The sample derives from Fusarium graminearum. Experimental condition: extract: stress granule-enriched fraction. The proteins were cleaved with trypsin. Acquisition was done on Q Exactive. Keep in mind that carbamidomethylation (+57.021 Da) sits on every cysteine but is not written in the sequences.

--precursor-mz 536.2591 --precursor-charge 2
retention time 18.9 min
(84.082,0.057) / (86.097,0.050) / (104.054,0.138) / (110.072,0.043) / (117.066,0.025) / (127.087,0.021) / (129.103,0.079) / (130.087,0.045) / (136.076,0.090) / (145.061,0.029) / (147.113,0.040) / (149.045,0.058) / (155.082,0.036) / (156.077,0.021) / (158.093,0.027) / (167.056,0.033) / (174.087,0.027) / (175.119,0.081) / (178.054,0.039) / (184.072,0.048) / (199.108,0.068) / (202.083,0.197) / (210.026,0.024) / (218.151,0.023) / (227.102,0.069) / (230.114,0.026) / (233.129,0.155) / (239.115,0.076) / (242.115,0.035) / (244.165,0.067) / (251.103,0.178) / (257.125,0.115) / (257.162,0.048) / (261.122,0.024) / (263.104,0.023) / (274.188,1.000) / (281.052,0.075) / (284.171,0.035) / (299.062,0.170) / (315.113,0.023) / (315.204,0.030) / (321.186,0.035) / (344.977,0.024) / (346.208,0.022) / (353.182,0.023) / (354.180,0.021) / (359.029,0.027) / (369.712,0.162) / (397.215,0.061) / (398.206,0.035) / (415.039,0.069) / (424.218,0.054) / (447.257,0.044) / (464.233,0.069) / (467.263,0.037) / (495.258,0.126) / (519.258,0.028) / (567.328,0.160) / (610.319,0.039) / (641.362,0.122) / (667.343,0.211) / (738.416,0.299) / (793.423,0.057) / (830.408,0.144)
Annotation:
147.113	y1
218.151	y2
346.208	y3
447.257	y4
610.319	y5
667.343	y6
830.408	y7
464.233	y8++
145.061	b2
242.115	b3
129.103	y1-H2O
130.087	y1-NH3
117.066	a2
84.082	imm K-NH3
136.076	imm Y
Match: SGPYGYTQAK
Certainty: 99%
Could also be: -
Calculated mass: 1070.5033 Da; Mass error: +0.3 ppm; Share of listed intensity explained: 18%; Backbone bonds with an ion: 8 of 9; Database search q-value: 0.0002; Source protein: enoyl-[acyl-carrier-protein] reductase (FUG_LOCUS613, A0A2H3G8Q0); Location: 40-49; Taxon: Gibberella zeae; Order not shown by the fragments: S1-G2